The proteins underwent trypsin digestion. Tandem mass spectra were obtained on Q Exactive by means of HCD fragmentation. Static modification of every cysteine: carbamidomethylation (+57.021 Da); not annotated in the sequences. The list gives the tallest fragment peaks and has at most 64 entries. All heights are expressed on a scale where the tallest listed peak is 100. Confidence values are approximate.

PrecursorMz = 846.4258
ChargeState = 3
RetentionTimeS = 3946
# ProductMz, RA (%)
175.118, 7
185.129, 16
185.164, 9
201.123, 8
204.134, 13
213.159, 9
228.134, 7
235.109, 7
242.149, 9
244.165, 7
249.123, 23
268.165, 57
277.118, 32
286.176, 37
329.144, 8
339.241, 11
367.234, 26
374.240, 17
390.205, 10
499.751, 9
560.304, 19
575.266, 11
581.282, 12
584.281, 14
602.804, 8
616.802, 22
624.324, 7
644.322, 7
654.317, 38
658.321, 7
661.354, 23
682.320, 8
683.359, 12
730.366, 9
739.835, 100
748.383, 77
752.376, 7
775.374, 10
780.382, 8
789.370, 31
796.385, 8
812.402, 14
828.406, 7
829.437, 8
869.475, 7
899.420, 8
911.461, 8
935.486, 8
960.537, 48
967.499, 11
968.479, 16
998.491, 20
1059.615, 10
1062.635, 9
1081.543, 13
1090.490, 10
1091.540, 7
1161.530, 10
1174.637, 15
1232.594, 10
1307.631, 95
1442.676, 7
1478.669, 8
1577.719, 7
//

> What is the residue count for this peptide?
The peptide is 23 residues long.

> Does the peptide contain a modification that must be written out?
Negative.

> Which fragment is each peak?
185.164 (internal-VL-CO), 204.134 (y2), 213.159 (internal-VL), 228.134 (internal-GIG), 235.109 (internal-YA), 249.123 (a2), 277.118 (b2), 374.240 (y4), 390.205 (b3), 499.751 (b8^2), 560.304 (y6), 581.282 (b9^2), 616.802 (b10^2), 644.322 (y7-NH3), 661.354 (y7), 682.320 (b11^2), 730.366 (y8-H2O), 739.835 (b12^2), 748.383 (y8), 752.376 (b6-H2O), 789.370 (b13^2), 829.437 (y9-H2O), 899.420 (b7), 960.537 (y10), 998.491 (b8), 1059.615 (y11), 1174.637 (y12), 1232.594 (b10), 1478.669 (b12), 1577.719 (b13)

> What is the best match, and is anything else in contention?
FELDKHEVYAMDVLVSTGEGIGK - 99%

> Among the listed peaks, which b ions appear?
b2, b3, b7, b8, b9, b10, b11, b12 and b13.

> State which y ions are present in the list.
y2, y4, y6, y7, y8, y10, y11 and y12.

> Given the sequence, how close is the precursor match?
Calculated m/z: 846.4246; error: +1.4 ppm.